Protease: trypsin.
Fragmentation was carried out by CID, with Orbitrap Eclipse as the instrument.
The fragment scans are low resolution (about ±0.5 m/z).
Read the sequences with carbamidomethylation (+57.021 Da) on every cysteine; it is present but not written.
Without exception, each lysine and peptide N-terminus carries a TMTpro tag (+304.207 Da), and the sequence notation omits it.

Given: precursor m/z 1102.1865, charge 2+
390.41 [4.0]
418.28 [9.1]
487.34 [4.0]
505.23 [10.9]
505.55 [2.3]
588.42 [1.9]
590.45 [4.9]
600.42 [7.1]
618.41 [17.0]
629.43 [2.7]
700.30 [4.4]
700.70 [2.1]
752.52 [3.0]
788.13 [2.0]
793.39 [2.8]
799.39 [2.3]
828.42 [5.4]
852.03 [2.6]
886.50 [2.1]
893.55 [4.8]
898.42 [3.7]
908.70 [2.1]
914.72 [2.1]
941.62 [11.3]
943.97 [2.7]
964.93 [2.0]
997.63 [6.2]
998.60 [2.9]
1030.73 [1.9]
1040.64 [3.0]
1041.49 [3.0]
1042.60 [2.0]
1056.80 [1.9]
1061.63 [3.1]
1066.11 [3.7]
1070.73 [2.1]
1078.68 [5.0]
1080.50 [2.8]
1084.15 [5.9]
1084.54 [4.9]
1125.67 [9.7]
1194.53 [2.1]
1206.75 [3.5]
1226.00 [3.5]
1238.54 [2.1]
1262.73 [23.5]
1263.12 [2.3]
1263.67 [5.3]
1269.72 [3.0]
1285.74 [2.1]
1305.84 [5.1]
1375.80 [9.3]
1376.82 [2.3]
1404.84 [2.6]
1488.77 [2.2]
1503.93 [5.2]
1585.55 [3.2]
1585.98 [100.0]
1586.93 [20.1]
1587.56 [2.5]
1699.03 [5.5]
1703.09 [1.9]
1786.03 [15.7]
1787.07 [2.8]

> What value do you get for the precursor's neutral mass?
Take the m/z, subtract 1.00728, multiply what remains by 2, and you get 2202.358 Da.

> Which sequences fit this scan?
{"ISIPLLHQVVVAQLAAAR": "confident, 99%"}

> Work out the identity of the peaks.
390.41 a1
418.28 b1
487.34 b2-H2O
505.23 b2
590.45 a3
600.42 b3-H2O
618.41 b3
629.43 y6
700.30 y7
793.39 y15(2+)
799.39 y8
828.42 b5
893.55 y17(2+)
941.62 b6
997.63 y10
998.60 y10+i
1061.63 b7-NH3
1078.68 b7
1125.67 y11
1206.75 b8
1262.73 y12
1305.84 b9
1375.80 y13
1376.82 y13+i
1404.84 b10
1503.93 b11
1585.98 y15
1586.93 y15+i
1699.03 y16
1703.09 b13
1786.03 y17
1787.07 y17+i

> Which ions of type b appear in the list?
b1, b2, b3, b5, b6, b7, b8, b9, b10, b11 and b13.

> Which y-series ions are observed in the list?
y6, y7, y8, y10, y11, y12, y13, y15, y16 and y17.

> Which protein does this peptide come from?
Large ribosomal subunit protein uL4 (rplD, A0A291QEB1), residues 29 to 46.

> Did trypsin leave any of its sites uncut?
No missed cleavages.